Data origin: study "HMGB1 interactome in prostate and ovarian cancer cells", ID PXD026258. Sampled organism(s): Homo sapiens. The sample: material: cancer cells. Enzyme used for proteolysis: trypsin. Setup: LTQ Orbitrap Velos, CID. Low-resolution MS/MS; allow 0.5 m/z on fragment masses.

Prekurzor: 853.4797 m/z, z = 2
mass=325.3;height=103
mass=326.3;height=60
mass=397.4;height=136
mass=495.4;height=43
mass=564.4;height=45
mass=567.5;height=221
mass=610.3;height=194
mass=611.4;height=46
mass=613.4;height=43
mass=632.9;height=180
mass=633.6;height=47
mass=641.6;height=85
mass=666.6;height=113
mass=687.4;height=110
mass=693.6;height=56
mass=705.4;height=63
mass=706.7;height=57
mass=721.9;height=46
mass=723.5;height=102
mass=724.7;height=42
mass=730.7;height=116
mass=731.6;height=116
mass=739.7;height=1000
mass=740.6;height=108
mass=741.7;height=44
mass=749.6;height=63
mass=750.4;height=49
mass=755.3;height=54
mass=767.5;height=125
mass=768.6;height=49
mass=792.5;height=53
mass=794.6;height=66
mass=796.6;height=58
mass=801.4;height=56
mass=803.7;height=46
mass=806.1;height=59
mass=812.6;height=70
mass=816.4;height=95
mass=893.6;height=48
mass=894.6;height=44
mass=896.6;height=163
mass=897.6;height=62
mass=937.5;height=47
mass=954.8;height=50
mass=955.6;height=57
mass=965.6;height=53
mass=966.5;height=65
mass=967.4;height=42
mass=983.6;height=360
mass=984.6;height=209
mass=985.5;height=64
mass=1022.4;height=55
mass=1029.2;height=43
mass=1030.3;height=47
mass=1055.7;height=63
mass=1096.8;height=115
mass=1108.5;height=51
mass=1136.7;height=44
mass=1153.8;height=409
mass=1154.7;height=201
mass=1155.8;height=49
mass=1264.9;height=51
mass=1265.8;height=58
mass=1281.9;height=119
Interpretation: (+27.99)-SLPVQGLSETVGILHK
Conf.: moderate, 80%
Lower-ranked matches: something unlisted, very weak, 20%
Fragment annotation: 326.3 [b3], 397.4 [y3], 567.5 [y5], 610.3 [b6], 611.4 [b6 13C], 641.6 [y12++], 666.6 [y6], 705.4 [b7-H2O], 723.5 [b7], 724.7 [b7 13C], 730.7 [y14-H2O++], 739.7 [y14++], 749.6 [y7-H2O], 767.5 [y7], 768.6 [y7 13C], 792.5 [b8-H2O], 896.6 [y8], 897.6 [y8 13C], 965.6 [y9-H2O], 983.6 [y9], 984.6 [y9 13C], 1096.8 [y10], 1136.7 [y11-NH3], 1153.8 [y11], 1154.7 [y11 13C], 1264.9 [y12-NH3], 1281.9 [y12]